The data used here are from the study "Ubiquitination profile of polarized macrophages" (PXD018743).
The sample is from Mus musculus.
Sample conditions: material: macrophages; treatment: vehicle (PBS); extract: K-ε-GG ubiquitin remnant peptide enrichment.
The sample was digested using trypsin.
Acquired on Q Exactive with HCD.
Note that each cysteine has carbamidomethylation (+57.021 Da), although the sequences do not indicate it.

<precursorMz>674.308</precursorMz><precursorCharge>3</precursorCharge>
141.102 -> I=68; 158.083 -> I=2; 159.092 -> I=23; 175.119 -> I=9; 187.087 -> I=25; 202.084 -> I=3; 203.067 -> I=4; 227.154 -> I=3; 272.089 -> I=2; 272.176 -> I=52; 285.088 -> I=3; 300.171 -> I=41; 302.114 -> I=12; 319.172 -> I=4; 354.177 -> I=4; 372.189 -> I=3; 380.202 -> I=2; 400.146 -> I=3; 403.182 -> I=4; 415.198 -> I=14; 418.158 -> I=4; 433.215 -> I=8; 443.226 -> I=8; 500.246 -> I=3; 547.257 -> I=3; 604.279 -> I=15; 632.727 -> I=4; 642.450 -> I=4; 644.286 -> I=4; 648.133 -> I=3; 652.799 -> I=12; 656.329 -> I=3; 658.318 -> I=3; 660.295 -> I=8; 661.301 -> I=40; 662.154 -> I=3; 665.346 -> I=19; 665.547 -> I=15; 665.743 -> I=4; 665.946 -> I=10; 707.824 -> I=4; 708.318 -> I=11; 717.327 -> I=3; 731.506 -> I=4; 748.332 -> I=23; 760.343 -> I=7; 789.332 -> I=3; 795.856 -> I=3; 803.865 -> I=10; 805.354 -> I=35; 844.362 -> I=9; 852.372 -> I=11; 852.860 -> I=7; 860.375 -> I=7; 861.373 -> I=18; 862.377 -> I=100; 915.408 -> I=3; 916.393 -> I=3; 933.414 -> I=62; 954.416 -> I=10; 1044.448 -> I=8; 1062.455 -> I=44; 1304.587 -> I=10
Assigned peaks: {"175.119": "y1", "319.172": "y3", "433.215": "y4", "547.257": "y5", "604.279": "y6", "661.301": "y7", "748.332": "y8", "805.354": "y9", "403.182": "y9^2+", "862.377": "y10", "933.414": "y11", "1062.455": "y12", "1304.587": "y13", "652.799": "y13^2+", "760.343": "y15^2+", "803.865": "y16^2+", "861.373": "y17^2+", "954.416": "y18^2+", "300.171": "b2", "415.198": "b3", "717.327": "b6", "844.362": "y10-H2O", "915.408": "y11-H2O", "916.393": "y11-NH3", "1044.448": "y12-H2O", "707.824": "y14-H2O^2+", "708.318": "y14-NH3^2+", "852.372": "y17-H2O^2+", "852.860": "y17-NH3^2+", "272.176": "a2", "202.084": "int GGS", "203.067": "int DS", "302.114": "int WD", "354.177": "int K[GG]E-H2O", "372.189": "int K[GG]E", "418.158": "int DSSQ", "443.226": "int K[GG]EA", "500.246": "int QK[GG]E", "159.092": "imm(W)"}
Sequence: LWDSSQK[GG]EAGGSGGNNGSR
Conf.: 99%
Lower-ranked matches: none in contention
PTMs: a diglycine remnant of ubiquitin on K7 | Monoisotopic mass: 2019.8995 Da | Matched intensity: 76% | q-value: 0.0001 | Species: Mus musculus | Order taken from the database: S5-Q6, G17-S18